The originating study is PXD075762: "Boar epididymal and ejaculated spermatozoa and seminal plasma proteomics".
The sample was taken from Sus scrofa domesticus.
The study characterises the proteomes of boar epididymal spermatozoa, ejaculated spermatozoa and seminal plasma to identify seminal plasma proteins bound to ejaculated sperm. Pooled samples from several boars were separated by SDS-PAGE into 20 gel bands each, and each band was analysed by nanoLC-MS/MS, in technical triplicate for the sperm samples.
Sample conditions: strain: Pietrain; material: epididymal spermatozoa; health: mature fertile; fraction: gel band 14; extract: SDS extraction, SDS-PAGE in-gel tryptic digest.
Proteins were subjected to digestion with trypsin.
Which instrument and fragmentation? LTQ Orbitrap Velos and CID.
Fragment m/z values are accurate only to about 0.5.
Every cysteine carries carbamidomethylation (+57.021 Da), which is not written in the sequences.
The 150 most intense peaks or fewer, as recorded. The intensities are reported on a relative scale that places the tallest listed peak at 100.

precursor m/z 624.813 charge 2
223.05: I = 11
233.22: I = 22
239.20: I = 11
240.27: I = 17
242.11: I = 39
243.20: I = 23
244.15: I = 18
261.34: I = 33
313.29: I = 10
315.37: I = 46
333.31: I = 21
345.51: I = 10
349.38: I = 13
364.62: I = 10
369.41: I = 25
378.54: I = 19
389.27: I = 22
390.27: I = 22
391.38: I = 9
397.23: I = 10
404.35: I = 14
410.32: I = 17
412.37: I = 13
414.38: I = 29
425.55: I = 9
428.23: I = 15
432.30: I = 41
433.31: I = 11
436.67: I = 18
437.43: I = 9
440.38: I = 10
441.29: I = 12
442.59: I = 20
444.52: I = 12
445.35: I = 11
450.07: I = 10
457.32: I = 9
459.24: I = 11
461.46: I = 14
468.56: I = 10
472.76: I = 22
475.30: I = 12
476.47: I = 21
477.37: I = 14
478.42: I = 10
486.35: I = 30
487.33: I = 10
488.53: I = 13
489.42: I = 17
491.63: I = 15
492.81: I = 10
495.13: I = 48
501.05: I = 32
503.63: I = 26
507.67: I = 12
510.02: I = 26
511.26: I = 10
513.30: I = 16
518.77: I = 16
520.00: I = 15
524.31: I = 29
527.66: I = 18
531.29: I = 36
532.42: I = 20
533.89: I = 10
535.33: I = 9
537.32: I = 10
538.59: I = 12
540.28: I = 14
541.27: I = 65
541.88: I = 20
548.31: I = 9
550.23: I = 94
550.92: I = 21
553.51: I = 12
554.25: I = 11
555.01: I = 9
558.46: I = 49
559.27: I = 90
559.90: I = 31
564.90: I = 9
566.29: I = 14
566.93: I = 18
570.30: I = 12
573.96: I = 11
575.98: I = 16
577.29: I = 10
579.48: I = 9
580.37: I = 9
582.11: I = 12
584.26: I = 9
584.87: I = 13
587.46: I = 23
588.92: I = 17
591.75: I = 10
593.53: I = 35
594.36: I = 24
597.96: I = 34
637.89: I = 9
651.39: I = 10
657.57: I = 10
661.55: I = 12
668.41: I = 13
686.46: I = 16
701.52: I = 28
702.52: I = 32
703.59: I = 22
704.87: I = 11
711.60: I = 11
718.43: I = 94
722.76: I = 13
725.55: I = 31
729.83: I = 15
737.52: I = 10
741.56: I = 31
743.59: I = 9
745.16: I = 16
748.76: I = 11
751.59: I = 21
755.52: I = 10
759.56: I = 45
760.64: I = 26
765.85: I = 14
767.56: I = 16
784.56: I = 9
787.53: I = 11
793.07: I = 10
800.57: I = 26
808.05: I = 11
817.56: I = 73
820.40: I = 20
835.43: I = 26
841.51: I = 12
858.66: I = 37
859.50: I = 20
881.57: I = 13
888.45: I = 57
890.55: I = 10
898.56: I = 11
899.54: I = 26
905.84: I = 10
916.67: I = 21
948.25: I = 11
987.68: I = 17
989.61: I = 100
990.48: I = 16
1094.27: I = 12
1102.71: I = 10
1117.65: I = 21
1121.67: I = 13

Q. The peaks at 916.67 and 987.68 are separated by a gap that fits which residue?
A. Peak-to-peak difference 71.01; matches alanine (A), residue mass 71.04.

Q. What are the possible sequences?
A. SSSAVVGHYTQL
Estimated probability: 0.99

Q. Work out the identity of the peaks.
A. 524.31 (y4), 661.55 (y5), 718.43 (y6), 817.56 (y7), 916.67 (y8), 987.68 (y9), 333.31 (b4), 432.30 (b5), 531.29 (b6), 725.55 (b8), 888.45 (b9), 989.61 (b10), 1117.65 (b11), 242.11 (y2-H2O), 513.30 (b6-H2O), 433.31 (b5 M+1), 990.48 (b10 M+1)

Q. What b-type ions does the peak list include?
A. b4, b5, b6, b8, b9, b10 and b11.

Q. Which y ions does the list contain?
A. y4, y5, y6, y7, y8 and y9.

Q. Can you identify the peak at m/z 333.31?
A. That peak, m/z 333.31, is b4: the first 4 residues (SSSA), charge 1+.

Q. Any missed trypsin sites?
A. Missed cleavages: none.